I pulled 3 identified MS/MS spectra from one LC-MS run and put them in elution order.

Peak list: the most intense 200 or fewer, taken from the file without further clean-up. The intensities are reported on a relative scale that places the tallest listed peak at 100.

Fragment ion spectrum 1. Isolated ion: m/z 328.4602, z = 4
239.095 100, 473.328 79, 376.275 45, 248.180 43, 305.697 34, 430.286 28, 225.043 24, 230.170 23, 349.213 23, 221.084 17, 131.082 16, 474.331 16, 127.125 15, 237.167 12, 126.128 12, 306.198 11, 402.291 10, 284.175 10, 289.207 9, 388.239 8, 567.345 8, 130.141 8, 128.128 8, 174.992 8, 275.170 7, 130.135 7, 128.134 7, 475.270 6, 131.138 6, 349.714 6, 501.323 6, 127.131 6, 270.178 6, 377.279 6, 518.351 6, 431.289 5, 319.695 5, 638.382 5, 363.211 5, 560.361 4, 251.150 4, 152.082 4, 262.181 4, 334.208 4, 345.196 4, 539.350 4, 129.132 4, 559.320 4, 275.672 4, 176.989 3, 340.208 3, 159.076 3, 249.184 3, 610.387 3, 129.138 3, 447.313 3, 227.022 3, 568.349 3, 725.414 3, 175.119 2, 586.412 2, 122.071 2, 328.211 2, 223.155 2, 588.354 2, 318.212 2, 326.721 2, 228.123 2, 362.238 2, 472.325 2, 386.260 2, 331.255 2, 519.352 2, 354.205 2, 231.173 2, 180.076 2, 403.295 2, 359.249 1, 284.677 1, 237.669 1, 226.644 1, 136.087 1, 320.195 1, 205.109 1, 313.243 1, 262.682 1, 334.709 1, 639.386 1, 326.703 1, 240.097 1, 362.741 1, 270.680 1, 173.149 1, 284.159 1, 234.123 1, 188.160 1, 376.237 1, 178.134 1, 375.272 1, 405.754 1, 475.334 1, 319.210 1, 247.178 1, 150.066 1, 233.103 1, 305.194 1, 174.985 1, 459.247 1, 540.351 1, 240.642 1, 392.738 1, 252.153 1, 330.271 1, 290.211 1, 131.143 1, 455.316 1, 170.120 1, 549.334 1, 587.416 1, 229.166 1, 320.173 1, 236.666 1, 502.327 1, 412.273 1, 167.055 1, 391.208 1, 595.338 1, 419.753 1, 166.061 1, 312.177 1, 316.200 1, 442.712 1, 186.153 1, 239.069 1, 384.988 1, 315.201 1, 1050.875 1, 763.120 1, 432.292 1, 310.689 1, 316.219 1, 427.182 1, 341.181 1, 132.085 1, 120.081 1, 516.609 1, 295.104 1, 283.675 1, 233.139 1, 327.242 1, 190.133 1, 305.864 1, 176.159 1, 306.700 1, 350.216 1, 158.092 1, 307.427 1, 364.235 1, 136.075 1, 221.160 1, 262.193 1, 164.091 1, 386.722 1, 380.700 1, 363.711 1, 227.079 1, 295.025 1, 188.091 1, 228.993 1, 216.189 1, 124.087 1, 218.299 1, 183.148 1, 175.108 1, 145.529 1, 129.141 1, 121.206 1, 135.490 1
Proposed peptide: (+229.16)-SASLHLPK(+229.16)
Confidence: 99%
Mods: a TMT 6/10/11-plex tag on the N-terminus and a TMT 6/10/11-plex tag on K8; Molecular formula: C54[13C]8H105N13[15N]2O15; Precursor mass error: -0.5 ppm; Explained intensity: 38%; From protein: Alpha-1-antitrypsin (SERPINA1, P01009); Observed mass: 1309.812 Da
What each peak is: 376.275 is y1 +K(+229.16) | 473.328 is y2 +P | 237.167 is y2^2 | 586.412 is y3 +L | 362.238 is y4^2 +H | 388.239 is b2 +(+229.16)-SA | 475.270 is b3 +S | 588.354 is b4 +L | 725.414 is b5 +H | 363.211 is b5^2 | 419.753 is b6^2 +L | 359.249 is y1-NH3 | 455.316 is y2-H2O | 354.205 is b5-H2O^2 | 289.207 is a1 | 560.361 is a4 | 364.235 is internal LHL | 230.170 is tag ion | 126.128 is tag reporter | 127.125 is tag reporter | 127.131 is tag reporter | 128.128 is tag reporter | 128.134 is tag reporter | 129.132 is tag reporter | 129.138 is tag reporter | 129.141 is tag reporter | 130.135 is tag reporter | 130.141 is tag reporter | 131.138 is tag reporter | 131.143 is tag reporter | 231.173 is tag ion+i | 237.669 is y2^2+i | 290.211 is a1+i | 362.741 is y4^2+i | 363.711 is b5^2+i | 377.279 is y1+i | 474.331 is y2+i | 475.334 is y2+2i | 587.416 is y3+i

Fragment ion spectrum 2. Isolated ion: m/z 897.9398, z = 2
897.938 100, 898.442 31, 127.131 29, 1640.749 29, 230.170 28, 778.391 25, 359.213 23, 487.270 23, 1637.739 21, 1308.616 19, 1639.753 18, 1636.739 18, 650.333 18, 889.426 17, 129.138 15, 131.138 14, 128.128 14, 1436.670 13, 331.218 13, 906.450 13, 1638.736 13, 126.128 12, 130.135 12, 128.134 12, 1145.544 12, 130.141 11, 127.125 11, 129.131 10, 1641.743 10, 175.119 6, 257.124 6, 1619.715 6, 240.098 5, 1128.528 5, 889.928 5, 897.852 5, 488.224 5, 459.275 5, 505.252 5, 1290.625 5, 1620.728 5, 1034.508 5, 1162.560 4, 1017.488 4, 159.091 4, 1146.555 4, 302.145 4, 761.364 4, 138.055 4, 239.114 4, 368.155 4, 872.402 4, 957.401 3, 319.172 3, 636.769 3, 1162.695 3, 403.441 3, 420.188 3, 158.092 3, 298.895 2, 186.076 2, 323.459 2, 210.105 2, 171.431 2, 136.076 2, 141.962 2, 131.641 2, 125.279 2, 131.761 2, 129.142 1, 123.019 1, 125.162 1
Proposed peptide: (+229.16)-EQYQQQQQWGSR
Confidence: 99%
Mods: a TMT 6/10/11-plex tag on the N-terminus; Molecular formula: C74[13C]4H116N23[15N]O25; Precursor mass error: +0.1 ppm; Explained intensity: 75%; From protein: Heterogeneous nuclear ribonucleoprotein D0 (HNRNPD, Q14103); Observed mass: 1793.865 Da
What each peak is: 175.119 is y1 +R | 319.172 is y3 +GS | 505.252 is y4 +W | 761.364 is y6 +QQ | 889.426 is y7 +Q | 1017.488 is y8 +Q | 1145.544 is y9 +Q | 1308.616 is y10 +Y | 1436.670 is y11 +Q | 359.213 is b1 +(+229.16)-E | 487.270 is b2 +Q | 650.333 is b3 +Y | 778.391 is b4 +Q | 906.450 is b5 +Q | 1034.508 is b6 +Q | 1162.560 is b7 +Q | 1290.625 is b8 +Q | 158.092 is y1-NH3 | 302.145 is y3-NH3 | 488.224 is y4-NH3 | 872.402 is y7-NH3 | 331.218 is a1 | 459.275 is a2 | 897.938 is precursor^2 | 257.124 is internal QQ | 420.188 is internal QYQ | 136.076 is Imm-Y | 159.091 is Imm-W | 230.170 is tag ion | 126.128 is tag reporter | 127.125 is tag reporter | 127.131 is tag reporter | 128.128 is tag reporter | 128.134 is tag reporter | 129.131 is tag reporter | 129.138 is tag reporter | 129.142 is tag reporter | 130.135 is tag reporter | 130.141 is tag reporter | 131.138 is tag reporter | 898.442 is precursor^2+i | 1146.555 is y9+i

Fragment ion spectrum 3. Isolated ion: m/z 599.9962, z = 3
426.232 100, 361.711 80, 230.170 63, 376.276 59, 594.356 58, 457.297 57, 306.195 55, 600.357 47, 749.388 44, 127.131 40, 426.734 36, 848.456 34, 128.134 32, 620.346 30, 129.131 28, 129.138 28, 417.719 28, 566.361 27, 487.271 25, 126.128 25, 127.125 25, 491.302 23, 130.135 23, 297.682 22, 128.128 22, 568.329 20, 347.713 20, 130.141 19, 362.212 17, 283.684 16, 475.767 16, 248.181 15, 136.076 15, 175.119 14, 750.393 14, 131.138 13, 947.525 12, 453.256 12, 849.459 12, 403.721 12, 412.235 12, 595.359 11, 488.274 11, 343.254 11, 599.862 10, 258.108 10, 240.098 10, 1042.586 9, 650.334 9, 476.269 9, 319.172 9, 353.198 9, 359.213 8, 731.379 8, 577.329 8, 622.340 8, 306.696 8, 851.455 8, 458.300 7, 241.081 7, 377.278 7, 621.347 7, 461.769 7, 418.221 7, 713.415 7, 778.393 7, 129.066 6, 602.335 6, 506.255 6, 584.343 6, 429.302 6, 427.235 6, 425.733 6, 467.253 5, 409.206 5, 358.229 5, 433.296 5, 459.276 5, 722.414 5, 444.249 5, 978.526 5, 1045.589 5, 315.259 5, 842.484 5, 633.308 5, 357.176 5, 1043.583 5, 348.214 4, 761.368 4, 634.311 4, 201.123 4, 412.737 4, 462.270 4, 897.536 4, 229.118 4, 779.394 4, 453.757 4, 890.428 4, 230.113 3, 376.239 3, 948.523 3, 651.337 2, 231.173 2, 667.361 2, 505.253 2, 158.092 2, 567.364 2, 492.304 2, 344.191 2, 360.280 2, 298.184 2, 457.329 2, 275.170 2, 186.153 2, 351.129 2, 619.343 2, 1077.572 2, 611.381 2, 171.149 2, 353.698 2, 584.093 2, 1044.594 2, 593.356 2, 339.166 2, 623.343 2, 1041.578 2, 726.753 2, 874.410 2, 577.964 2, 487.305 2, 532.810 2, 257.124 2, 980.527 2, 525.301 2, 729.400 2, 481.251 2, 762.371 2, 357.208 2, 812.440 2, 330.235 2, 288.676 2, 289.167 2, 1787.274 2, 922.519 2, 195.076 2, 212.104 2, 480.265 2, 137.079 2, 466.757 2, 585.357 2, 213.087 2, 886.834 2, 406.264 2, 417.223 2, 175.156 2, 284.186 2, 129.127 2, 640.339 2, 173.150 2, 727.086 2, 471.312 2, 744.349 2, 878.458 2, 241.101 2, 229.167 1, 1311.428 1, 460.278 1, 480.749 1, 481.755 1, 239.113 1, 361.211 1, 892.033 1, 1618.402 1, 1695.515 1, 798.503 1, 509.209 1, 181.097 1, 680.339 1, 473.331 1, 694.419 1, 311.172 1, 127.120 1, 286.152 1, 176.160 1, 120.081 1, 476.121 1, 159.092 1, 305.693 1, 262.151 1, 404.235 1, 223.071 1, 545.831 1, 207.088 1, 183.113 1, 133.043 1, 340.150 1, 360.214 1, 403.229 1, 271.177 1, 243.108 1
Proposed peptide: (+229.16)-LNHQEVVEEDK(+229.16)
Confidence: 99%
Mods: a TMT 6/10/11-plex tag on the N-terminus and a TMT 6/10/11-plex tag on K11; Molecular formula: C72[13C]8H130N18[15N]2O26; Precursor mass error: -0.4 ppm; Explained intensity: 66%; From protein: Pre-mRNA-splicing factor SYF2 (SYF2, O95926); Observed mass: 1796.967 Da
What each peak is: 376.276 is y1 +K(+229.16) | 491.302 is y2 +D | 620.346 is y3 +E | 749.388 is y4 +E | 848.456 is y5 +V | 947.525 is y6 +V | 343.254 is b1 +(+229.16)-L | 457.297 is b2 +N | 594.356 is b3 +H | 297.682 is b3^2 | 722.414 is b4 +Q | 361.711 is b4^2 | 851.455 is b5 +E | 426.232 is b5^2 | 475.767 is b6^2 +V | 525.301 is b7^2 +V | 602.335 is y3-H2O | 731.379 is y4-H2O | 577.329 is b3-NH3 | 288.676 is b3-H2O^2 | 289.167 is b3-NH3^2 | 353.198 is b4-NH3^2 | 417.223 is b5-H2O^2 | 417.719 is b5-NH3^2 | 466.757 is b6-H2O^2 | 467.253 is b6-NH3^2 | 315.259 is a1 | 429.302 is a2 | 566.361 is a3 | 694.419 is a4 | 201.123 is internal EV-CO | 229.118 is internal EV | 230.113 is internal QE-CO | 240.098 is internal QE-H2O | 258.108 is internal QE | 339.166 is internal QEV-H2O | 357.176 is internal QEV | 509.209 is internal NHQE | 230.170 is tag ion | 126.128 is tag reporter | 127.120 is tag reporter | 127.125 is tag reporter | 127.131 is tag reporter | 128.128 is tag reporter | 128.134 is tag reporter | 129.127 is tag reporter | 129.131 is tag reporter | 129.138 is tag reporter | 130.135 is tag reporter | 130.141 is tag reporter | 131.138 is tag reporter | 231.173 is tag ion+i | 241.101 is internal QE-H2O+i | 298.184 is b3^2+i | 353.698 is b4-NH3^2+i | 362.212 is b4^2+i | 377.278 is y1+i | 418.221 is b5-NH3^2+i | 426.734 is b5^2+i | 427.235 is b5^2+2i | 458.300 is b2+i | 476.269 is b6^2+i | 492.304 is y2+i | 567.364 is a3+i | 595.359 is b3+i | 621.347 is y3+i | 750.393 is y4+i | 849.459 is y5+i | 948.523 is y6+i

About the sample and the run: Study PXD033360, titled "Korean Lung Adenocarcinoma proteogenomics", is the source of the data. The origin of the sample is Homo sapiens. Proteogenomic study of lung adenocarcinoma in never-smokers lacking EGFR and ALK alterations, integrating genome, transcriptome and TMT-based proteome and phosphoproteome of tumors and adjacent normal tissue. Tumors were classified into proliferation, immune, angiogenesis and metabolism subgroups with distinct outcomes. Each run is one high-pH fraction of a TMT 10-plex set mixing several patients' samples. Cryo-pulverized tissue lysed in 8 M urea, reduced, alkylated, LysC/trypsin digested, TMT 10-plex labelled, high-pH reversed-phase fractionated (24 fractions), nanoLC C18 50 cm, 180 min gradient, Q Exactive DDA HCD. Sample conditions: material: lung tissue; clinical group: never-smoker lung adenocarcinoma without EGFR or ALK alteration; extract: tryptic peptides, high-pH reversed-phase fraction, global proteome; fraction: 19. The proteins underwent trypsin digestion. Spectra were acquired by HCD fragmentation; the instrument was Q Exactive.